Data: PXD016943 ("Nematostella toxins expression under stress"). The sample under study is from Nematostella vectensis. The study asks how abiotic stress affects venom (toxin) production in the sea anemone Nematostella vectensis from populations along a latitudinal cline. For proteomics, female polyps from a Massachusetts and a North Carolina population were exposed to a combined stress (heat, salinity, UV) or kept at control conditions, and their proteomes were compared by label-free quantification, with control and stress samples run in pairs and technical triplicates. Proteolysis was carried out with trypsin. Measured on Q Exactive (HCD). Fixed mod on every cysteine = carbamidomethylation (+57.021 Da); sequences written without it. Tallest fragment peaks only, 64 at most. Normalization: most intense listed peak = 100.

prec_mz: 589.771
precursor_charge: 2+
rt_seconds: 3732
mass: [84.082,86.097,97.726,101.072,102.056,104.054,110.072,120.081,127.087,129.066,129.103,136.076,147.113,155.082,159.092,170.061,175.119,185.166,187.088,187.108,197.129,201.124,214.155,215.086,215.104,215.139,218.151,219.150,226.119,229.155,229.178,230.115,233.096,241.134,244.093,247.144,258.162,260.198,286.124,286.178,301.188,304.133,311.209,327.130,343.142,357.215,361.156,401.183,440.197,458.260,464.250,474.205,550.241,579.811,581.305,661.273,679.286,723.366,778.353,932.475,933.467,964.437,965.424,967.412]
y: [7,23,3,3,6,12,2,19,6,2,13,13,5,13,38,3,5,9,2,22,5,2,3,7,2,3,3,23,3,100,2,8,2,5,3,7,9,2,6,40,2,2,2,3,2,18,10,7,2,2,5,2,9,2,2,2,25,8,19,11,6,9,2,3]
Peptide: DVWVENTCR
Certainty: 99%
Elemental formula: C49H75N15O17S
Monoisotopic mass: 1177.5186 Da
Share of listed intensity explained: 25%
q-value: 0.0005
Precursor neutral mass: 1177.527 Da
Explained peaks: immonium E (102.056), immonium W (159.092), y1 (175.119), a2 (187.108), b2 (215.104), b3 (401.183), y7-NH3++ (474.205), y4 (550.241), y5-H2O (661.273), y5 (679.286), y6 (778.353), y7 (964.437)